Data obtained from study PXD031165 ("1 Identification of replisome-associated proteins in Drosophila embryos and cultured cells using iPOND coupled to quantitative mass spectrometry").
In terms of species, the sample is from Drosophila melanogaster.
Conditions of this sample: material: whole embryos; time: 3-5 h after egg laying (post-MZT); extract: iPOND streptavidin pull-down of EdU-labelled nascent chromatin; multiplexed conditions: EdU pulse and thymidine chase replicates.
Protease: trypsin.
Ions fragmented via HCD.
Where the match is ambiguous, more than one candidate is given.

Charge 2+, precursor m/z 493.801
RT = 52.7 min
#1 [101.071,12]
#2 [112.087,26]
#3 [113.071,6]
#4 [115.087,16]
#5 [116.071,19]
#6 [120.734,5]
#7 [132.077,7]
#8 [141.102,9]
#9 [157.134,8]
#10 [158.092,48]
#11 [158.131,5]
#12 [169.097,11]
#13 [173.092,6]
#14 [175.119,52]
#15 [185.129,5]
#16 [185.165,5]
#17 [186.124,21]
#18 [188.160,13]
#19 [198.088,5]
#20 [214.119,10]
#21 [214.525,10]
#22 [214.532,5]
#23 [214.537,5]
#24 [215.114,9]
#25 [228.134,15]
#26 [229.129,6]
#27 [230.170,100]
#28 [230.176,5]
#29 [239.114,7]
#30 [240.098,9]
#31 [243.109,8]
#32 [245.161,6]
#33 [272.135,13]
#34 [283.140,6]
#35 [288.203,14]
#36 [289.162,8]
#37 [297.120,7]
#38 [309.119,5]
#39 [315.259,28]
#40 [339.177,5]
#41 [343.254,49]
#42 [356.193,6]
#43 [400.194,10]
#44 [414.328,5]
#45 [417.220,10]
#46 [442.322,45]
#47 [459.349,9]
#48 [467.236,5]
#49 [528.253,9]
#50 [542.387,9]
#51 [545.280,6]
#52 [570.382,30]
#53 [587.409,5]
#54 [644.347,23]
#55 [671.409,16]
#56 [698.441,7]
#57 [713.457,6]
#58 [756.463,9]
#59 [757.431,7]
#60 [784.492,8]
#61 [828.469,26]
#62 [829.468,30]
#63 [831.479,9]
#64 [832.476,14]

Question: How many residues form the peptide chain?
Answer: A total of 7 residues.

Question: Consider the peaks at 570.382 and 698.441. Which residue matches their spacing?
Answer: The gap equals 128.059 and corresponds to glutamine (Q), which has a residue mass of 128.059.

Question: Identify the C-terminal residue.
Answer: The residue is arginine (R).

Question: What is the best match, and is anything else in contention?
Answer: (tmt)-IVQQGGR - high, 98%

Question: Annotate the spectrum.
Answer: 101.071 = immonium Q, 112.087 = immonium R-17, 158.092 = y1-17, 175.119 = y1, 215.114 = y2-17, 230.170 = intact tag, 243.109 = internal QGG, 272.135 = y3-17, 289.162 = y3, 315.259 = a1, 343.254 = b1, 356.193 = internal VQQ, 400.194 = y4-17, 414.328 = a2, 417.220 = y4, 442.322 = b2, 528.253 = y5-17, 542.387 = a3, 545.280 = y5, 570.382 = b3, 644.347 = y6, 698.441 = b4

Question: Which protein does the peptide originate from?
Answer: Cleavage and polyadenylation specificity factor 73 (Cpsf73, Q9VE51), residues 235 to 241.